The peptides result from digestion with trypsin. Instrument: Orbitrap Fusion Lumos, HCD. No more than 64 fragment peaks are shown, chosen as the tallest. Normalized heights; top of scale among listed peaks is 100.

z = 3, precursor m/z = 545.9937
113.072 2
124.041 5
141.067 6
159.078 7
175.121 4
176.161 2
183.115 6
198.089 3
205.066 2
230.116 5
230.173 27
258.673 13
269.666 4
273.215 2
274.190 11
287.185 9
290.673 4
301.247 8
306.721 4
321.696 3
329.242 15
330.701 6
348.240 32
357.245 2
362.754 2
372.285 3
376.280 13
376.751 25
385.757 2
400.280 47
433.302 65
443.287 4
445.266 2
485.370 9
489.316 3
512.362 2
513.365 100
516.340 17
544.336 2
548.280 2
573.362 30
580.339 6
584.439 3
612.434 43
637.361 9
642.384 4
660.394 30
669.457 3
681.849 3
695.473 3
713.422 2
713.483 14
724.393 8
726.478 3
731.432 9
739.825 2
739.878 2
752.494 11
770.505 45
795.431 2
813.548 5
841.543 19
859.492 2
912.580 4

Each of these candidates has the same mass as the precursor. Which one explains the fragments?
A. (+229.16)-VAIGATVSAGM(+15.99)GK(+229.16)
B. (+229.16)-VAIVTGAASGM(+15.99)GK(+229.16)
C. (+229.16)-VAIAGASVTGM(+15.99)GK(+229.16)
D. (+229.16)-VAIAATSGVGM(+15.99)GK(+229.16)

B, that is, (+229.16)-VAIVTGAASGM(+15.99)GK(+229.16).

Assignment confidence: 0.99
Peak annotations:
| m/z | ion |
|---|---|
| 141.067 | TG-H2O internal |
| 159.078 | TG internal |
| 205.066 | GM(+15.99) internal |
| 230.116 | TGA internal |
| 230.173 | tag ion |
| 258.673 | y3-CH4SO²⁺ |
| 290.673 | y3²⁺ |
| 301.247 | a1 |
| 329.242 | b1 |
| 372.285 | a2 |
| 376.280 | y1 |
| 400.280 | b2 |
| 433.302 | y2 |
| 485.370 | a3 |
| 513.365 | b3 |
| 516.340 | y3-CH4SO |
| 573.362 | y4-CH4SO |
| 580.339 | y3 |
| 584.439 | a4 |
| 612.434 | b4 |
| 637.361 | y4 |
| 660.394 | y5-CH4SO |
| 695.473 | b5-H2O |
| 713.483 | b5 |
| 724.393 | y5 |
| 731.432 | y6-CH4SO |
| 752.494 | b6-H2O |
| 770.505 | b6 |
| 795.431 | y6 |
| 813.548 | a7 |
| 841.543 | b7 |
| 859.492 | y8-CH4SO |
| 912.580 | b8 |